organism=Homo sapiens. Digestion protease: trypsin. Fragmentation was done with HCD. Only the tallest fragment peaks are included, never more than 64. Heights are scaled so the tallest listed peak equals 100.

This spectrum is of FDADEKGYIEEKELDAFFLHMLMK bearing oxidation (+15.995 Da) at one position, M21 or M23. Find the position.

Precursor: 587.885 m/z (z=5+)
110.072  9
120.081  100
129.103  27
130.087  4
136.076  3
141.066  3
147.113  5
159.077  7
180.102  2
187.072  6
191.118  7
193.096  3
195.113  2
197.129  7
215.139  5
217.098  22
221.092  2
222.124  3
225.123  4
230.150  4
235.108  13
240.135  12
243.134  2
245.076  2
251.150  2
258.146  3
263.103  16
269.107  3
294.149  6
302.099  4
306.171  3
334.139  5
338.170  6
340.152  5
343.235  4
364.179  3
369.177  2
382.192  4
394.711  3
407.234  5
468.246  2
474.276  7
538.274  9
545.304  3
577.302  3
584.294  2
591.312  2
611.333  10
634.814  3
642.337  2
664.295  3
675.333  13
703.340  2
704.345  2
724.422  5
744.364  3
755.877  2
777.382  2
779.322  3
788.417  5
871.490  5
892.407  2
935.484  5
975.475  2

When tested against y2 at 294.149 and y3 at 407.234, the placement at M23 holds and the placement at M21 does not. Position of the modification: M23. Written out: FDADEKGYIEEKELDAFFLHMLM[+15.9949]K.

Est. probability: 0.98
Peaks accounted for: 120.081 immonium F, 129.103 y1-H2O, 263.103 b2, 675.333 y5, 235.108 a2, 240.135 int. EK-H2O, 611.333 y5-CH4SO, 110.072 immonium H, 538.274 y4, 474.276 y4-CH4SO, 159.077 int. DA-CO, 187.072 int. DA, 294.149 y2, 338.170 y5²⁺, 871.490 y7-CH4SO, 788.417 y6, 724.422 y6-CH4SO, 407.234 y3, 147.113 y1, 215.139 int. IE-CO, 334.139 b3, 935.484 y7, 225.123 int. IE-H2O, 130.087 y1-NH3, 343.235 y3-CH4SO, 302.099 int. DAD, 230.150 y2-CH4SO, 382.192 int. LHM, 577.302 y9²⁺, 136.076 immonium Y, 269.107 int. HM, 193.096 int. GY-CO, 545.304 y9-CH4SO²⁺, 394.711 y6²⁺, 306.171 y5-CH4SO²⁺, 258.146 int. EK, 634.814 y10²⁺, 251.150 int. LH, 468.246 y7²⁺, 243.134 int. IE, 245.076 int. DE, 755.877 y12²⁺, 221.092 int. GY